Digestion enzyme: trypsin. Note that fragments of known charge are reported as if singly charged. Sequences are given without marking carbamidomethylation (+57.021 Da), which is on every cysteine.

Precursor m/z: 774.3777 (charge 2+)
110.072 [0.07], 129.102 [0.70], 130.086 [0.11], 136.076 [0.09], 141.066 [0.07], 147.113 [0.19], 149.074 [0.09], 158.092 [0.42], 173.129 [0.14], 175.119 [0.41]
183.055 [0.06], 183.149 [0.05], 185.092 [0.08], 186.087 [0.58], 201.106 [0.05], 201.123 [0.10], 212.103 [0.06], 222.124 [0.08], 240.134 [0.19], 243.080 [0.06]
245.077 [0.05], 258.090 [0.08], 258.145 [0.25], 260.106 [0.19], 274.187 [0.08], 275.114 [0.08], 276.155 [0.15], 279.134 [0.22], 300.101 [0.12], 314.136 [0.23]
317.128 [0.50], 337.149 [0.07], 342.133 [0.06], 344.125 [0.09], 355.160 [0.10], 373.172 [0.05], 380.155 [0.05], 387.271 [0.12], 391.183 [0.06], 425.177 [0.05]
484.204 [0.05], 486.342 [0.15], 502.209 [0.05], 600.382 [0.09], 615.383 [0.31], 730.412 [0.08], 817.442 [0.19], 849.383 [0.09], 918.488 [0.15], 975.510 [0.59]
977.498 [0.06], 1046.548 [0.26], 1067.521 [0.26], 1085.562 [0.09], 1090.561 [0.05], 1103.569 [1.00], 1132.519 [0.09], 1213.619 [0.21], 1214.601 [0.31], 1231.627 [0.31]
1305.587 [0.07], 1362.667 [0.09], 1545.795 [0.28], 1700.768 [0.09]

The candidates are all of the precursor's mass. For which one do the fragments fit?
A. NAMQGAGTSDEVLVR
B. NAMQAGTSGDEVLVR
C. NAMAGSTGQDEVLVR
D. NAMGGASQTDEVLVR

A = NAMQGAGTSDEVLVR. The b and y ion matches total 16 for A, 12 for B, 11 for C and 12 for D.

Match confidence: very strong
Interpreted peaks:
158.092	a2
175.119	y1
186.087	b2
245.077	internal-DE
260.106	internal-MQ
274.187	y2
300.101	b3-NH3
317.128	b3
387.271	y3
486.342	y4
502.209	b5
615.383	y5
730.412	y6
817.442	y7
918.488	y8
975.510	y9
1046.548	y10
1085.562	y11-H2O
1103.569	y11
1213.619	y12-H2O
1214.601	y12-NH3
1231.627	y12
1362.667	y13